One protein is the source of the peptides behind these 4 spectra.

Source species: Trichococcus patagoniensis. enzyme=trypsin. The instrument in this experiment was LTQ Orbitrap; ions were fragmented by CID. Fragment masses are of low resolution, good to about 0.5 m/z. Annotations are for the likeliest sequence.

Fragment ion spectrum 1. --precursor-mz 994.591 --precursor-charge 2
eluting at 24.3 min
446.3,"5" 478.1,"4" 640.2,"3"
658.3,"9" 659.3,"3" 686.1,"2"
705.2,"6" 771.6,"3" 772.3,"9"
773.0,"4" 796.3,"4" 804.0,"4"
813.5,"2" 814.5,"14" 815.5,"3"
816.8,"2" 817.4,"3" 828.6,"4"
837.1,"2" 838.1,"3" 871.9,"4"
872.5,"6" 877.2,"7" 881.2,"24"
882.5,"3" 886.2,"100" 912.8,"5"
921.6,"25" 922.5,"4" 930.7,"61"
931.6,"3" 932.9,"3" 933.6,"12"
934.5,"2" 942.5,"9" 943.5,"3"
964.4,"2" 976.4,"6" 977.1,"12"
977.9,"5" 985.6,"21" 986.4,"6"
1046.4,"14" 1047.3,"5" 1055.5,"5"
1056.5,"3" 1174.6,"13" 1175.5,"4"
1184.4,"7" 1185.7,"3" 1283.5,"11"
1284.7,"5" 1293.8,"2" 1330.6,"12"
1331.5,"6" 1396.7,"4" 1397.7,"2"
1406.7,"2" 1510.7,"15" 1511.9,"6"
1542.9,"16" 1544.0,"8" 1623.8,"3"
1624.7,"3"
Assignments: y4 at 446.3, b4 at 478.1, y6-H2O at 640.2, y6 at 658.3, y6 isotope at 659.3, b6 at 705.2, b13++ at 772.3, y7-H2O at 796.3, y7 at 814.5, y7 isotope at 815.5, y15++ at 881.2, b15++ at 886.2, b16++ or y16-H2O++ at 921.6, y16++ at 930.7, b8 at 933.6, b8 isotope at 934.5, y8 at 942.5, y8 isotope at 943.5, precursor-H2O++ at 985.6, b9 at 1046.4, b9 isotope at 1047.3, y9 at 1055.5, y9 isotope at 1056.5, b10 at 1174.6, b10 isotope at 1175.5, y10 at 1184.4, y11 at 1283.5, y11 isotope at 1284.7, b11 at 1330.6, b11 isotope at 1331.5, y12 at 1396.7, y12 isotope at 1397.7, y13 at 1510.7, y13 isotope at 1511.9, b13 at 1542.9, b13 isotope at 1544.0, y14 at 1623.8, y14 isotope at 1624.7
Leading candidate: KVHINIVEIKRPDLDAK (prob. 0.99)

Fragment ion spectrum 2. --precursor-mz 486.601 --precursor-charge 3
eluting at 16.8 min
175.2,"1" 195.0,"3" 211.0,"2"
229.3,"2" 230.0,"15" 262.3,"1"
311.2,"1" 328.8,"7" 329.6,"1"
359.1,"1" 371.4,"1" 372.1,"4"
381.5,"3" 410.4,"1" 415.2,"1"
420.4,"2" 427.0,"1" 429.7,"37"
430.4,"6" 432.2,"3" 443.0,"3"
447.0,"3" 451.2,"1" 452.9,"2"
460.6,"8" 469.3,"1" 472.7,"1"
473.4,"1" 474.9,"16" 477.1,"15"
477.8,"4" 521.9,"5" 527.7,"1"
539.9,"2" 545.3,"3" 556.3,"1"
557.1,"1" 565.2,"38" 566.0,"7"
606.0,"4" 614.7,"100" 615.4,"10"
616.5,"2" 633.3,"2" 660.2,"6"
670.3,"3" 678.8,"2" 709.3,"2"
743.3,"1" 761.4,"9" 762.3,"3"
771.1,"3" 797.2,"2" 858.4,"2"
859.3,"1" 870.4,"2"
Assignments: b2 at 230.0, y10++ at 521.9, y5 at 545.3, y11++ at 565.2, y12++ at 614.7, y13++ at 678.8
Leading candidate: TQVSGRLNGADIAR (prob. 0.99)

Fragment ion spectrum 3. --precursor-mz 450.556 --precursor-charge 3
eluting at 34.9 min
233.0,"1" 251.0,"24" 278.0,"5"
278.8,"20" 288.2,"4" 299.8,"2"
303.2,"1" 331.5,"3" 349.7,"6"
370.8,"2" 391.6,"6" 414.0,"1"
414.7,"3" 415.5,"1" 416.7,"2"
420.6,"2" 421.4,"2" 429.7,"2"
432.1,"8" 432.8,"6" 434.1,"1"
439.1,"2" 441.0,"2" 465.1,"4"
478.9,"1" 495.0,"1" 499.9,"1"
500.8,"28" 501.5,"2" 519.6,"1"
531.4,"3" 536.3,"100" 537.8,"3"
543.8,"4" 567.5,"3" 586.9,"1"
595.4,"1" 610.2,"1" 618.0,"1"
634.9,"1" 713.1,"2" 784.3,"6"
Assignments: a2 at 251.0, b2 at 278.8, y6++ at 391.6, y8++ at 500.8, b9++ at 531.4, y9++ at 536.3
Leading candidate: DYAAFLHEDLR (prob. 0.99)

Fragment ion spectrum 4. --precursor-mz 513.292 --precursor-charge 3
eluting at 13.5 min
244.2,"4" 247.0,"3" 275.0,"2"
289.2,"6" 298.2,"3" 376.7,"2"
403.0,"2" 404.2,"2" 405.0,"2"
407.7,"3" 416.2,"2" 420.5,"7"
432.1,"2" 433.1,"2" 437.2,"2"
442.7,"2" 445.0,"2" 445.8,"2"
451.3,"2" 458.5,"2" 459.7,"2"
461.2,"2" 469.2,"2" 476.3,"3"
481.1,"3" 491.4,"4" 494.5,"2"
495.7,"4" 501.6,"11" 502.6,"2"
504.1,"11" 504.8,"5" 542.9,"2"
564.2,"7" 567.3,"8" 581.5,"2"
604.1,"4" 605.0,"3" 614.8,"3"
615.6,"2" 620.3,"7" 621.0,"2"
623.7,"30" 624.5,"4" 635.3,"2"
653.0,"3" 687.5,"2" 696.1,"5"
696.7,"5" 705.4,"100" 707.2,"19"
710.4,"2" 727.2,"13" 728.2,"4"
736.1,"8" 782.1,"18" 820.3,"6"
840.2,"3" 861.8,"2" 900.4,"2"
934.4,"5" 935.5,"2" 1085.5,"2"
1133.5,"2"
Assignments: b2-NH3 at 275.0, b3 at 405.0, b4 at 476.3, y11++ at 567.3, b5 at 604.1, y6 at 620.3, y12++ at 623.7, b12++ at 653.0, y13++ at 705.4, y7 at 707.2, y8 at 820.3, y9 at 934.4, y9 isotope at 935.5, y11 at 1133.5
Leading candidate: KYIAKNLSEASVSK (prob. 0.99)

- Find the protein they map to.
  Small ribosomal subunit protein uS3 (rpsC, A0A2T5IP89).

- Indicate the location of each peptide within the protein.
  DYAAFLHEDLR (27-37), KYIAKNLSEASVSK (40-53), KVHINIVEIKRPDLDAK (97-113), TQVSGRLNGADIAR (150-163).

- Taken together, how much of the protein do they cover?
  covered=56; length=218 residues; coverage=26%